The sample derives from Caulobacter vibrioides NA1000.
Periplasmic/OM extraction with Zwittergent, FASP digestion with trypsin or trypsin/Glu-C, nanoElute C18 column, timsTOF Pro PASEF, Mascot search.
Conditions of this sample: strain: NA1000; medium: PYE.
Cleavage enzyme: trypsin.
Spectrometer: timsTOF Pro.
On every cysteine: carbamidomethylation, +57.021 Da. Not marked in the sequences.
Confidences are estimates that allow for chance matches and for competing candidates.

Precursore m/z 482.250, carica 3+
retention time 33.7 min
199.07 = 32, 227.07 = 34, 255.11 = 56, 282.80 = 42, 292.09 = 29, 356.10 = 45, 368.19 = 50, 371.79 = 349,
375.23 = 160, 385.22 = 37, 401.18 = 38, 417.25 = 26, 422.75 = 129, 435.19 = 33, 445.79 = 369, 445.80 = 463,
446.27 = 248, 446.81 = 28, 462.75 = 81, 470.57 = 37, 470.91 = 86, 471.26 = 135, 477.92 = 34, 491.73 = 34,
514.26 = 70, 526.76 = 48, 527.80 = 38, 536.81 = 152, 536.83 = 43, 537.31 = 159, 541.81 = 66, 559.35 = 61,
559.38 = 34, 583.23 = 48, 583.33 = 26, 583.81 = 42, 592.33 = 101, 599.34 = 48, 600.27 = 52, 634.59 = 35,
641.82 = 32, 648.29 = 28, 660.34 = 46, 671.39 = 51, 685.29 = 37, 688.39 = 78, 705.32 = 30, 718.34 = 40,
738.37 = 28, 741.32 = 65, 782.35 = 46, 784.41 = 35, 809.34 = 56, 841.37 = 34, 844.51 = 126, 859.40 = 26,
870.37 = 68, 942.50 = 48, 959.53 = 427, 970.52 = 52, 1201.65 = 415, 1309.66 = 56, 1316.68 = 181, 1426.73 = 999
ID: QDELDREIASLR
Chance of being right: 99%
Molecular formula: C59H101N19O23; Monoisotopic mass: 1443.7318 Da; Intensity explained: 42%; Backbone bonds with an ion: 9 of 11; Protein match: Peptidase, M16 family (CCNA_02721, A0A0H3CCX1); Observed mass: 1443.728 Da; Order not shown by the fragments: S10-R12
Assignments: b2-NH3 = 227.07, y3 = 375.23, int. DRE = 401.18, y7++ = 422.75, b7-NH3++ = 435.19, y4 = 446.27, y8-H2O++ = 471.26, b8-NH3++ = 491.73, int. ELDR = 514.26, b9-H2O++ = 526.76, y9-H2O++ = 527.80, y9++ = 536.81, y9++ M+1 = 537.31, y5 = 559.35, b5-H2O = 583.23, y10-H2O++ = 592.33, y6 = 688.39, y7 = 844.51, y8-NH3 = 942.50, y8 = 959.53, y10 = 1201.65, y11 = 1316.68